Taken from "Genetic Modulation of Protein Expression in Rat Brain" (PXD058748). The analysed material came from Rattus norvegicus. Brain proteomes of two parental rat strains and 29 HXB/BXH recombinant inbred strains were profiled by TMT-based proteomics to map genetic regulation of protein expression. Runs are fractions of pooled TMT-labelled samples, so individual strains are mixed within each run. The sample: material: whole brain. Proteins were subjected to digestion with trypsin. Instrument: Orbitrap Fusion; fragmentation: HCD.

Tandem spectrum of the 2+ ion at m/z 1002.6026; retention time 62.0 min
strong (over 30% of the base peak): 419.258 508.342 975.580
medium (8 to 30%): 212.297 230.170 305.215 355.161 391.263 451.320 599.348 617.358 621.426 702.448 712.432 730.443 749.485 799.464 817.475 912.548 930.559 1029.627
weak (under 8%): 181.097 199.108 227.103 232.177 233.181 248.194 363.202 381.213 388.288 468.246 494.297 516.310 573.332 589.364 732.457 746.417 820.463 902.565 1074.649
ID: (+304.21)-NPTISLVPEQIGK(+304.21)
How sure: secure
Elemental formula: C78[13C]14H156N18[15N]4O26 | Precursor mass error: -0.3 ppm | Backbone bonds with an ion: 11 of 12 | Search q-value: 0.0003 | Protein match: TOM1-like protein 1 (Tom1l1, F1LM81) | Precursor neutral mass: 2003.191 Da
Peaks accounted for:
181.097 PT-H2O internal
199.108 PT internal
227.103 PE internal
305.215 intact tag
355.161 PEQ internal
391.263 a1+
419.258 b1+
451.320 y1+
468.246 PEQI internal
508.342 y2+
516.310 b2+
589.364 a3+
599.348 b3-H2O+
617.358 b3+
621.426 y3+
702.448 a4+
712.432 b4-H2O+
730.443 b4+
732.457 y4-NH3+
749.485 y4+
799.464 b5-H2O+
817.475 b5+
902.565 a6+
912.548 b6-H2O+
930.559 b6+
975.580 y6+
1029.627 b7+
1074.649 y7+